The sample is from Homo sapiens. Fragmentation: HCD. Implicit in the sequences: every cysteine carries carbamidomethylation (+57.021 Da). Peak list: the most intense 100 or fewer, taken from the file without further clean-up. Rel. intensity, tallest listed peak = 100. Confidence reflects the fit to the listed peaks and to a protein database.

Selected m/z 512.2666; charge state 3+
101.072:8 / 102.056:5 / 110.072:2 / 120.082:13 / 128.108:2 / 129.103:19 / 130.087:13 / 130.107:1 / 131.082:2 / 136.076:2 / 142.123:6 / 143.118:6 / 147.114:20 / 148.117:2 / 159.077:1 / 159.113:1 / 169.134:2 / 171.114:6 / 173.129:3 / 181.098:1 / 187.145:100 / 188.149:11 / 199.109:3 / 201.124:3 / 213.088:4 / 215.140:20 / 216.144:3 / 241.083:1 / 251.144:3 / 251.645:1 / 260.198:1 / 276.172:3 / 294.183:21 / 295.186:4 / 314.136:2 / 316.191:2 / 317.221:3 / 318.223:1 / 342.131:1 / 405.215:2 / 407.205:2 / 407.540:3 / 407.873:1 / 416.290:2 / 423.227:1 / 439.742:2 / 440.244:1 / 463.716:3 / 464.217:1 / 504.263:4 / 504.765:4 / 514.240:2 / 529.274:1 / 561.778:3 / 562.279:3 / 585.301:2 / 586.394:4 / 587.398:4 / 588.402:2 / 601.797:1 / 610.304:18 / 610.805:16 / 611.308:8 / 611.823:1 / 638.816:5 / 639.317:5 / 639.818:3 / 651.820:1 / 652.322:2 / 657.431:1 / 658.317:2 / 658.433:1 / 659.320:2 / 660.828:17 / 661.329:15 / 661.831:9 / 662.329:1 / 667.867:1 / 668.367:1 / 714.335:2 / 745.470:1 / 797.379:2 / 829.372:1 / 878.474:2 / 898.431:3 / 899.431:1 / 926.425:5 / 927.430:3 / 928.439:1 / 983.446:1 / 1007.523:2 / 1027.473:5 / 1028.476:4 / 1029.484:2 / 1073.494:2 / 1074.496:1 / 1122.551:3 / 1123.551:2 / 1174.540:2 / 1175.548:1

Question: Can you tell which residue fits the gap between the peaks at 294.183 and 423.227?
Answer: Spacing 129.044 -> glutamate (E), residue mass 129.043.

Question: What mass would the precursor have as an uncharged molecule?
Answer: 1533.778 Da, obtained as 3 × (m/z − 1.00728).

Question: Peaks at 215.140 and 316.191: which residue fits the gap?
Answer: Observed difference: 101.051. Matching residue: threonine (T). Residue mass: 101.048.

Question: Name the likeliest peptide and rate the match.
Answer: TITPDEARVEEFK, probability 0.99

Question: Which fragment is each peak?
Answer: 102.056 = Imm-E; 120.082 = Imm-F; 129.103 = y1-H2O; 130.087 = y1-NH3; 130.107 = y1-H2O 13C; 147.114 = y1; 148.117 = y1 13C; 171.114 = int(TP-CO); 181.098 = int(TP-H2O); 187.145 = a2; 188.149 = a2 13C; 199.109 = int(TP); 213.088 = int(PD); 215.140 = b2; 216.144 = b2 13C; 276.172 = y2-H2O; 294.183 = y2; 295.186 = y2 13C; 314.136 = int(TPD); 316.191 = b3; 342.131 = int(PDE); 405.215 = y3-H2O; 407.205 = y10+++; 407.540 = y10+++ 13C; 407.873 = y10+++ 13C2; 423.227 = y3; 439.742 = y7++; 440.244 = y7++ 13C; 504.263 = y8++; 504.765 = y8++ 13C; 561.778 = y9++; 562.279 = y9++ 13C; 601.797 = y10-NH3++; 610.304 = y10++; 610.805 = y10++ 13C; 611.308 = y10++ 13C2; 651.820 = y11-H2O++; 652.322 = y11-H2O++ 13C; 660.828 = y11++; 661.329 = y11++ 13C; 661.831 = y11++ 13C2; 662.329 = y11++ 13C3; 878.474 = y7; 1007.523 = y8; 1122.551 = y9; 1123.551 = y9 13C